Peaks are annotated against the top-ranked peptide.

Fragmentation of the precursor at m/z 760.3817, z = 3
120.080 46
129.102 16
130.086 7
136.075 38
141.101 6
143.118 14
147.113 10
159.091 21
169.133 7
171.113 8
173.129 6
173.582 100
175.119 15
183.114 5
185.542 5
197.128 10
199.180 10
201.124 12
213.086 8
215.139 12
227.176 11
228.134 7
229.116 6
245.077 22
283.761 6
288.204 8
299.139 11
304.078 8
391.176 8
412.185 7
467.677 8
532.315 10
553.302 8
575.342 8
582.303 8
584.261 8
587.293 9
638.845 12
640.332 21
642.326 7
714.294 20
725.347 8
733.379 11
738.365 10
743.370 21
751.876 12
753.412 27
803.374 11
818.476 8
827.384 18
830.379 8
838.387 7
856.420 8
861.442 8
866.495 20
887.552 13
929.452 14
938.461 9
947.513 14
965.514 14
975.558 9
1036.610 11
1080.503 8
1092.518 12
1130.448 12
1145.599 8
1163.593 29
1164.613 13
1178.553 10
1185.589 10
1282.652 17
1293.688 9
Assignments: 147.113 y1 +K, 553.302 y5, 753.412 y7 +LS, 866.495 y8 +L, 1036.610 y10 +GL, 1185.589 y11 +C[+45.9877], 1282.652 y12 +P, 171.113 b2 +AV, 640.332 b7, 129.102 y1-H2O, 130.086 y1-NH3, 861.442 y16-NH3++, 143.118 a2, 304.078 internal PC[+45.9877]G, 136.075 immonium Y
Leading candidate: AVPTGDVEDLPC[+45.9877]GLLLSSVGYK
Estimated confidence: very likely
Modifications: methylthio (MMTS) blocking on C12
Formula: C100H163N23O33S2
Theoretical neutral mass: 2278.1225 Da
Error: +0.3 ppm
Explained intensity: 23%
Bonds covered: 9 of 21
Observed mass: 2278.123 Da
Order not shown by the fragments: A1-V2, P3-V7, E8-L10, G13-L14, L16-S17, S18-Y21

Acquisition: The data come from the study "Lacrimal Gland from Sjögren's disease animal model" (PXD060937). The sample comes from Mus musculus. Sample conditions: material: lacrimal gland; strain: NOR/LtJ (NOD-derived); health: Sjögren's disease model (dry eye); time: 38 weeks of age; extract: urea lysate, S-Trap tryptic digest. The sample was digested using trypsin. Tandem mass spectra were obtained on Orbitrap Fusion ETD by means of HCD fragmentation.